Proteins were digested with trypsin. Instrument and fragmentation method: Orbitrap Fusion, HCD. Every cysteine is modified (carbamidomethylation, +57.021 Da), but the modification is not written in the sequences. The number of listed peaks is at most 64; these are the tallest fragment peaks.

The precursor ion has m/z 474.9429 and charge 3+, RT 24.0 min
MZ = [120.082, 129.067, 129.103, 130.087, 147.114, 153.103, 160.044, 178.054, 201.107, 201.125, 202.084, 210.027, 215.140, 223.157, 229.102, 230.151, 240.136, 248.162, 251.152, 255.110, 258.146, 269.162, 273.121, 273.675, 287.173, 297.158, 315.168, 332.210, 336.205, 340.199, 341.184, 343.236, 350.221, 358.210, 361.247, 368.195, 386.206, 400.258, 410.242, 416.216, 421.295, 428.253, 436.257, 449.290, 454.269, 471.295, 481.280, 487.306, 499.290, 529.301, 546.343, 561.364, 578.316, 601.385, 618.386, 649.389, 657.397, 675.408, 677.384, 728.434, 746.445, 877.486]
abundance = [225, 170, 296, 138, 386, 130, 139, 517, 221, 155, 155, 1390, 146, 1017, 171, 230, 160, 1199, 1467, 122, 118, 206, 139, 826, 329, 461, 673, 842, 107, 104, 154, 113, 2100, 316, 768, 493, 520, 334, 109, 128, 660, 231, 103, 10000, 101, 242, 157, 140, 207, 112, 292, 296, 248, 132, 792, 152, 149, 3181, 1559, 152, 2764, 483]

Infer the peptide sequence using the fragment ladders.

A neutral mass of 1421.807 Da follows from the precursor at m/z 474.9429 with charge 3+.

y fragments, read from the C-terminus, starting with one water and one proton (19.018):
y1 147.114: +128.096 = K
y2 248.162: +101.048 = T
y3 361.247: +113.085 = L/I
y5 561.364: +200.117 = a gap, perhaps L/I + S, or T + V
y6 618.386: +57.022 = G
y7 675.408: +57.022 = G
y8 746.445: +71.037 = A
y9 877.486: +131.041 = M
Whole peptide (MH+) minus the last y ion: 545.33 = a gap of unknown composition

In the b series, reading runs from the N-terminus and begins at a proton (1.007):
b2 251.152: +250.145 = a gap, perhaps H + L/I
b3 350.221: +99.069 = V
b4 449.290: +99.069 = V
b5 546.343: +97.053 = P
b6 677.384: +131.041 = M

Partial sequence: (250.145 Da)VVPMAGG(200.117 Da)LTK. L stands for leucine or isoleucine, which have the same mass.

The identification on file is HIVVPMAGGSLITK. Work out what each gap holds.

250.145 Da is HI, whose residues add up to 250.143.
200.117 Da is SL, whose residues add up to 200.116.
The peptide's calculated mass is 1421.806 Da.

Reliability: 99%
Ion assignments: 449.290 b4, 675.408 y7, 746.445 y8, 350.221 b3, 677.384 b6, 251.152 b2, 248.162 y2, 223.157 a2, 332.210 b3-H2O, 273.675 b5 2+, 618.386 y6, 361.247 y3, 315.168 int(GGSL), 421.295 a4, 877.486 y9, 147.114 y1, 129.103 y1-H2O, 561.364 y5, 546.343 b5, 230.151 y2-H2O, 201.107 int(PM-CO), 229.102 int(PM), 129.067 int(AG), 240.136 int(GSL-H2O), 202.084 int(GGS), 201.125 int(SL), 649.389 a6, 728.434 y8-H2O, 657.397 y7-H2O, 215.140 int(IT), 273.121 int(AGGS), 130.087 y1-NH3, 258.146 int(GSL), 343.236 y3-H2O